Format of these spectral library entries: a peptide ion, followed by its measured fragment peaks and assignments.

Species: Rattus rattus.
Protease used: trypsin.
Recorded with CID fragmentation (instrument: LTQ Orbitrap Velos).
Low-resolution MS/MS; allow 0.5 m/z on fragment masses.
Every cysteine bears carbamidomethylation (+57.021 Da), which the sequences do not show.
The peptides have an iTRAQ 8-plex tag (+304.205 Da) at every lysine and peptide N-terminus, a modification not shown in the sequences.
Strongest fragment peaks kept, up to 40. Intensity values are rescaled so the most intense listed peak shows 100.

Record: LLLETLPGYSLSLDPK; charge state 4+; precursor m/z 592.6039
[274.81] 18 (y2(2+))
[316.30] 4
[387.39] 2
[428.98] 11
[437.96] 9 (b5(2+))
[451.39] 7 (y1)
[485.43] 37
[486.32] 5
[494.51] 15 (b6(2+))
[525.37] 3
[531.37] 5
[547.43] 5
[548.38] 52 (y2)
[549.37] 11 (y2+i)
[557.22] 5
[644.45] 4 (b3)
[663.38] 13 (y3)
[678.58] 5
[691.14] 100 (y10(2+))
[691.92] 11
[735.19] 3
[744.27] 4
[747.61] 2 (y11(2+))
[773.61] 3 (b4)
[778.41] 5
[779.22] 6
[787.78] 5
[797.12] 3
[798.20] 4 (y12(2+))
[833.47] 13
[834.50] 7
[835.53] 3
[856.69] 10 (b5-18)
[857.73] 4 (b5-18+i)
[862.80] 2
[874.72] 6 (b5)
[901.90] 7
[910.42] 3
[987.70] 8 (b6)
[988.71] 4 (b6+i)
Confidence in the match: secure

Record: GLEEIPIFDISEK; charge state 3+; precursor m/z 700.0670
[451.48] 34 (y1)
[452.48] 6 (y1+i)
[472.59] 8 (b6(2+))
[473.38] 43
[474.38] 10
[475.43] 5
[529.03] 7 (b7(2+))
[562.45] 7 (y2-18)
[580.46] 33 (y2)
[581.44] 6 (y2+i)
[586.42] 4 (b3-18)
[602.63] 6 (b8(2+))
[618.14] 4 (y8-18(2+))
[627.16] 31 (y8(2+))
[649.53] 7 (y3-18)
[660.19] 14 (b9(2+))
[666.77] 6
[667.53] 75 (y3)
[668.52] 17 (y3+i)
[716.40] 7
[717.19] 8
[733.51] 13 (b4)
[750.98] 4 (b11-18(2+))
[760.25] 19 (b11(2+))
[780.62] 8 (y4)
[845.86] 9
[846.64] 100 (b5)
[847.58] 32 (b5+i)
[848.62] 7
[895.63] 11 (y5)
[896.67] 4 (y5+i)
[897.84] 19
[898.77] 7
[939.80] 5
[940.82] 9
[1042.64] 5 (y6)
[1056.71] 17 (b7)
[1057.71] 8 (b7+i)
[1318.69] 13 (b9)
[1319.68] 9 (b9+i)
Confidence in the match: secure